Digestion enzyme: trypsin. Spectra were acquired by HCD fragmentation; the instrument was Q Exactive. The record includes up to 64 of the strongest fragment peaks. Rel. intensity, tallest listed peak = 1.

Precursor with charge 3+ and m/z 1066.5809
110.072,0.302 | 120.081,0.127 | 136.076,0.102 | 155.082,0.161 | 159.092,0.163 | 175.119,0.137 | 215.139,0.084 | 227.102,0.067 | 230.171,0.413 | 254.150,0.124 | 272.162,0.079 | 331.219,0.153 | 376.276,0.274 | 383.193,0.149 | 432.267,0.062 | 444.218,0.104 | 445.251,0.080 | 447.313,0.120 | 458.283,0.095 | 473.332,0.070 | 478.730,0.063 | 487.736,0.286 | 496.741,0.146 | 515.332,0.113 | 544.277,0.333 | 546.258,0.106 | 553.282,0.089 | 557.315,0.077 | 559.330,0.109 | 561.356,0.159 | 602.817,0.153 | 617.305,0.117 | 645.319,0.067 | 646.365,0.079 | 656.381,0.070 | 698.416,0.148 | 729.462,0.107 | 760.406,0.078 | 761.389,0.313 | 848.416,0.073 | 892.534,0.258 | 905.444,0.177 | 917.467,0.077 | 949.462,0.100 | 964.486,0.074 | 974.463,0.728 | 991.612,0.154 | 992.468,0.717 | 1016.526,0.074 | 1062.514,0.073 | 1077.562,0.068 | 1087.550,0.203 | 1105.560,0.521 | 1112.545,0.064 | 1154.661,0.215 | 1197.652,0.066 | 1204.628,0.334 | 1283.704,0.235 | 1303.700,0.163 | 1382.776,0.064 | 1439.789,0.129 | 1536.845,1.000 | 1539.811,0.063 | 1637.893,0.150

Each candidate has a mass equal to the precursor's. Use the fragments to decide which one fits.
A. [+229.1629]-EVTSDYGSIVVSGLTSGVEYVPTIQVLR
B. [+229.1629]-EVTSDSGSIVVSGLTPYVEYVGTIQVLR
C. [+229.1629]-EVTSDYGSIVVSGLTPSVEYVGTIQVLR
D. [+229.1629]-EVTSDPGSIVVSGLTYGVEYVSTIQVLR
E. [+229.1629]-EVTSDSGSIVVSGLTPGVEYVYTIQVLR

E, namely [+229.1629]-EVTSDSGSIVVSGLTPGVEYVYTIQVLR. How many b and y ions does each candidate match? 7 for A, 16 for B, 7 for C, 7 for D and 20 for E.

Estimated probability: 99%
Fragment assignments: 1536.845 -> y13, 974.463 -> b8-H2O, 992.468 -> b8, 1105.560 -> b9, 230.171 -> intact tag, 1204.628 -> b10, 761.389 -> b5, 892.534 -> y7, 1283.704 -> y10, 1154.661 -> y9, 1087.550 -> b9-H2O, 905.444 -> b7, 1303.700 -> b11, 155.082 -> int PG, 331.219 -> a1, 1637.893 -> y14, 383.193 -> int PGVE, 175.119 -> y1, 1439.789 -> y12, 254.150 -> int PGV, 515.332 -> y4, 559.330 -> b3, 729.462 -> y6, 546.258 -> int PGVEY, 136.076 -> immonium Y, 458.283 -> b2, 215.139 -> int LT, 272.162 -> int GLT, 646.365 -> b4, 760.406 -> y13-NH3²⁺, 964.486 -> a8, 848.416 -> b6, 1077.562 -> a9, 1382.776 -> y11